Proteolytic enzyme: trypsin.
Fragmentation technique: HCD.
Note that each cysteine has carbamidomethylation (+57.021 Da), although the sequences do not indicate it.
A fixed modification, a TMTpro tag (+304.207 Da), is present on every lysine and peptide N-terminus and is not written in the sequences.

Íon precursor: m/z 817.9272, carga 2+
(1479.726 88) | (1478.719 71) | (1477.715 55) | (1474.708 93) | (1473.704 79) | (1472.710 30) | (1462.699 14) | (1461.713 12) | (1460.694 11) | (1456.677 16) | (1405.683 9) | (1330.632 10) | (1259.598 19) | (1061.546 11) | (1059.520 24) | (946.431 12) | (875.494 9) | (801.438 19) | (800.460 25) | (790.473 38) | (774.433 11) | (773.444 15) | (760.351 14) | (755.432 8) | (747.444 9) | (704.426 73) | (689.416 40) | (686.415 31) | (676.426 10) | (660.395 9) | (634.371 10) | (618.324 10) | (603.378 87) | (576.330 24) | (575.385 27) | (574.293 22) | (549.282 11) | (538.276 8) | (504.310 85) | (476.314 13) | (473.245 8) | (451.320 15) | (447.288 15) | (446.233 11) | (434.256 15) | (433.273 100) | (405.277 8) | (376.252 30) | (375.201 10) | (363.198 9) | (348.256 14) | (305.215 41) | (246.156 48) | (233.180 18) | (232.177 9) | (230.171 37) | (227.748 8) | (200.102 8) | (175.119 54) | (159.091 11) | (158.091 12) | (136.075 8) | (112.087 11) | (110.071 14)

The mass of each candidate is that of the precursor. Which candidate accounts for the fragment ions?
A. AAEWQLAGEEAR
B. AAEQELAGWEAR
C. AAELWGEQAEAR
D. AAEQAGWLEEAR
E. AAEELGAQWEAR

(C)
Matched b and y ions: 8 for A, 8 for B, 14 for C, 8 for D and 9 for E.

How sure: 99%
Peak identities: 112.09 immonium R-NH3, 158.09 y1-NH3, 159.09 immonium W, 175.12 y1, 246.16 y2, 305.22 intact tag, 348.26 a1, 375.20 y3, 376.25 b1, 446.23 y4, 447.29 b2, 574.29 y5, 576.33 b3, 689.42 b4, 760.35 y7, 875.49 b5, 946.43 y8, 1059.52 y9, 1259.60 y11